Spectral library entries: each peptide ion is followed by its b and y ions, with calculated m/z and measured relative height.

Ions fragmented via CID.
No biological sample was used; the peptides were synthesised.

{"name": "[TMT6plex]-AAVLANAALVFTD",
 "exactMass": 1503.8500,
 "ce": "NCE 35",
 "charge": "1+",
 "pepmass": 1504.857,
 "peak_list": {"471.313": [6, "b3"], "584.397": [11, "b4"], "655.434": [13, "b5"], "769.477": [20, "b6"], "840.514": [33, "b7"], "911.551": [63, "b8"], "1024.635": [75, "b9"], "1123.704": [100, "b10"], "1270.772": [31, "b11"], "1371.820": [14, "b12"]}}

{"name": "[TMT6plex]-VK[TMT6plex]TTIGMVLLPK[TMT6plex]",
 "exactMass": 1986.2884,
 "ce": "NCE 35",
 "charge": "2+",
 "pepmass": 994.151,
 "peak_list": {"376.276": [11, "y1"], "473.328": [99, "y2"], "529.852": [4, "b6²⁺"], "586.413": [15, "y3"], "595.373": [10, "b7²⁺"], "644.907": [28, "b8²⁺"], "686.497": [6, "b2"], "699.497": [10, "y4"], "701.449": [41, "b9²⁺"], "757.991": [7, "b10²⁺"], "787.544": [4, "b3"], "798.565": [4, "y5"], "830.036": [9, "y11²⁺"], "888.592": [8, "b4"], "929.606": [5, "y6"], "986.627": [3, "y7"], "1001.676": [7, "b5"], "1058.697": [3, "b6"], "1099.711": [3, "y8"], "1189.738": [12, "b7"], "1200.759": [3, "y9"], "1288.806": [23, "b8"], "1301.806": [4, "y10"], "1401.890": [44, "b9"], "1514.974": [100, "b10"], "1659.064": [3, "y11"]}}

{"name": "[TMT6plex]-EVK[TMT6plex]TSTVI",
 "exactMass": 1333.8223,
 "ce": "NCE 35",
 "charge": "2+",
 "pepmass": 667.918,
 "peak_list": {"359.213": [8, "b1"], "458.281": [11, "b2"], "458.797": [3, "b4²⁺"], "488.816": [2, "y7²⁺"], "502.313": [23, "b5²⁺"], "552.837": [69, "b6²⁺"], "602.371": [100, "b7²⁺"], "815.539": [3, "b3"], "877.556": [6, "y6"], "976.624": [9, "y7"], "1003.619": [1, "b5"], "1104.667": [2, "b6"]}}

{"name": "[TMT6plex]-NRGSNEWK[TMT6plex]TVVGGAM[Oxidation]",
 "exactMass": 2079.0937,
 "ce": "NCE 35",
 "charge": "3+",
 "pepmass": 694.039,
 "peak_list": {"444.230": [33, "b6²⁺"], "644.368": [17, "b4"], "661.852": [17, "y10²⁺"], "715.899": [33, "b8²⁺"], "766.423": [33, "b9²⁺"], "815.957": [83, "b10²⁺"], "865.491": [100, "b11²⁺"], "894.002": [33, "b12²⁺"], "922.513": [50, "b13²⁺"], "958.031": [67, "b14²⁺"]}}